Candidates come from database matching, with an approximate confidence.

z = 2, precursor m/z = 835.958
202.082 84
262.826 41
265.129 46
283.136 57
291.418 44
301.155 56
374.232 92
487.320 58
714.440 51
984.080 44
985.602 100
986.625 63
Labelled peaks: b2 at 202.082 | b3-H2O at 283.136 | b3 at 301.155 | y4 at 487.320 | y6 at 714.440 | y9 at 985.602
Assignment: NSVGDNVSAINLLNIK
Conf.: 90%
Modified residues: none
Molecular formula: C71H123N21O25
Share of listed intensity explained: 55%
Backbone bonds with an ion: 5 of 15
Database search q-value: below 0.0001
Protein match: Aldehyde-alcohol dehydrogenase (adhE, A0A0H2ZM56)
Species: Streptococcus pneumoniae
Neutral mass: 1669.901 Da

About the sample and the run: The study covers Streptococcus pneumoniae TIGR4 and Streptococcus pneumoniae D39. Filtered lysates separated on Superdex 75 SEC; fractions 4-5 concentrated (10 kDa cutoff), run on 12% SDS-PAGE, Coomassie-stained bands excised and trypsin-digested; LC-MS/MS on Q Exactive HF. The digest was prepared with trypsin. The data come from Q Exactive HF.